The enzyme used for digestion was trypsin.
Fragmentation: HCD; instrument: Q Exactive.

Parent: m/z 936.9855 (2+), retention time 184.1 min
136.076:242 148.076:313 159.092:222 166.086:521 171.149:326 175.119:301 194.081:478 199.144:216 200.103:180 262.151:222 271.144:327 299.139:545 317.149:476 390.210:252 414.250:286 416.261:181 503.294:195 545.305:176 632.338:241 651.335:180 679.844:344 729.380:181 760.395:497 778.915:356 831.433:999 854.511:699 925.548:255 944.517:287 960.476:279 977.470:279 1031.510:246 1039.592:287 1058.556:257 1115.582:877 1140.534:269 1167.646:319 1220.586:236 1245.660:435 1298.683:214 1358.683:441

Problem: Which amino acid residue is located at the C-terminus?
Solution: Arginine, i.e. R.

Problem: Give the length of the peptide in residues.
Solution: A total of 16 residues.

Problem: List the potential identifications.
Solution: ALFDQMQNAPVLEIQR
P(correct): 99%

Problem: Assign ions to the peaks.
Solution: 175.119 = y1; 416.261 = y3; 545.305 = y4; 854.511 = y7; 925.548 = y8; 1039.592 = y9; 1167.646 = y10; 1298.683 = y11

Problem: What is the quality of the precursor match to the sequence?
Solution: The calculated m/z equals 936.9855; accordingly, the error equals 0.0 ppm.

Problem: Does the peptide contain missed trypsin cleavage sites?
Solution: Zero.